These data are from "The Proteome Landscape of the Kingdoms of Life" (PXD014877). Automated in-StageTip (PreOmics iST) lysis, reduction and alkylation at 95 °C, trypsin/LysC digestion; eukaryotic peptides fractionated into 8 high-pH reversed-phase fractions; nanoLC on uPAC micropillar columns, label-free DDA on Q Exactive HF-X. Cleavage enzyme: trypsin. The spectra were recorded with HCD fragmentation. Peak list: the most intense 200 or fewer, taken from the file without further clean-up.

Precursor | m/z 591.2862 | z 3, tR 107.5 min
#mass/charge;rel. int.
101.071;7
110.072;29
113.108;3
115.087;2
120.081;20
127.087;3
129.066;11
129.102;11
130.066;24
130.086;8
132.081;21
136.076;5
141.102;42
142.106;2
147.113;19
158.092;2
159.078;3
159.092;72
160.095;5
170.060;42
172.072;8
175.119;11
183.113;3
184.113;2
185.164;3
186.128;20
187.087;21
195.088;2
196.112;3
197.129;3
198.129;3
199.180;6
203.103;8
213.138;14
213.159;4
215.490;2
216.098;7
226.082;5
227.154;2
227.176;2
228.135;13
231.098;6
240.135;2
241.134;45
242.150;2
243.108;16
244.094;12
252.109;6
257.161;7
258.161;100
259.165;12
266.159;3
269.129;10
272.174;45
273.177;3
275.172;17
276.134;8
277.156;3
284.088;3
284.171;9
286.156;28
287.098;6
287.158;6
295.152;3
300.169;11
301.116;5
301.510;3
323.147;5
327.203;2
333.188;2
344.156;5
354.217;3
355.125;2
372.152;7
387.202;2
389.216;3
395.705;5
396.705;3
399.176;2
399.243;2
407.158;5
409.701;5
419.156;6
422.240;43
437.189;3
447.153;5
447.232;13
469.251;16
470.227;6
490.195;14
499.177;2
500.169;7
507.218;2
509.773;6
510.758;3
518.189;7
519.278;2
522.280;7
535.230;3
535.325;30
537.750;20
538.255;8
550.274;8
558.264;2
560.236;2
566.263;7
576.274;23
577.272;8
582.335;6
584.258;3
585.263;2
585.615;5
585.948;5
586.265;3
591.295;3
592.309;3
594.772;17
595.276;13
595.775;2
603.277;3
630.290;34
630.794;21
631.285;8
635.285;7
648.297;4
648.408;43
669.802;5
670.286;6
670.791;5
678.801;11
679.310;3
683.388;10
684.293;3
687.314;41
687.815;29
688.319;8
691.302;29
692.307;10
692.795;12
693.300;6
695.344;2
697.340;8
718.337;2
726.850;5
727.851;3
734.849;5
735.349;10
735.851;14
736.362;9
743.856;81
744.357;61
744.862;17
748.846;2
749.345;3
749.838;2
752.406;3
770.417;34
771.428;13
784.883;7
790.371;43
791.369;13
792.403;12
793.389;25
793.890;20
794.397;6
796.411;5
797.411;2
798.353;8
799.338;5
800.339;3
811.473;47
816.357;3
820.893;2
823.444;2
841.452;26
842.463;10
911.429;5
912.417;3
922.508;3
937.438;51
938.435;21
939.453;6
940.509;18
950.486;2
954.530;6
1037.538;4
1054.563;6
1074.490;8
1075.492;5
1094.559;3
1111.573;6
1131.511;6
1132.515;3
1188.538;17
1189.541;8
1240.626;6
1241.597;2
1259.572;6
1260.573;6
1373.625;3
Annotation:
258.161,a2
743.856,y14++
159.092,W immonium
744.357,y14++ iso1
937.438,y8
790.371,y7
687.314,y13++
630.290,y12++
687.815,y13++ iso1
691.302,y6
110.072,H immonium
286.156,b2
793.389,y15++
576.274,y5
630.794,y12++ iso1
938.435,y8 iso1
537.750,y9++
793.890,y15++ iso1
120.081,F immonium
594.772,y11++
744.862,y14++ iso2
1188.538,y11
243.108,internal-NAG
735.851,y14-NH3++ iso1
595.276,y11++ iso1
791.369,y7 iso1
228.135,internal-LN
447.232,y4
259.165,a2 iso1
244.094,internal-EN
129.066,internal-AG
678.801,y13-NH3++
175.119,y1
735.349,y14-NH3++
692.307,y6 iso1
688.319,y13++ iso2
172.072,internal-NG
1074.490,y9
538.255,y9++ iso1
1189.541,y11 iso1
101.071,internal-AG-CO
216.098,internal-EN-CO
566.263,y10++
784.883,y15-NH3++
252.109,internal-GGH
1259.572,y12
1260.573,y12 iso1
1131.511,y10
287.158,b2 iso1
794.397,y15++ iso2
301.116,internal-ENG
734.849,y14-H2O++
585.615,prec-NH3+++
160.095,W immonium iso1
226.082,internal-EN-H2O
323.147,internal-AGGH
1075.492,y9 iso1
585.948,prec-NH3+++ iso1
409.701,b8-NH3++
213.159,internal-VL
749.345,b14++ iso1
185.164,internal-VL-CO
159.078,internal-GT
1373.625,y13
586.265,y11-NH3++
1132.515,y10 iso1
333.188,y3
195.088,internal-GH
558.264,y5-H2O
748.846,b14++
158.092,y1-NH3
595.775,y11++ iso2
327.203,internal-VLN
399.243,b3
399.176,internal-GGHF
Proposed sequence: WVLNAGGHFVDENGTR (confidence 0.99)
Modifications: none | Molecular formula: C78H114N24O24 | Theoretical neutral mass: 1770.8438 Da | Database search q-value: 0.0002 | From protein: UDP-N-acetylhexosamine pyrophosphorylase (UAP1, A0A8V0YK04) | Position in protein: 441-456 | Organism: Gallus gallus | Precursor neutral mass: 1770.837 Da | Residues whose order the peaks leave open: none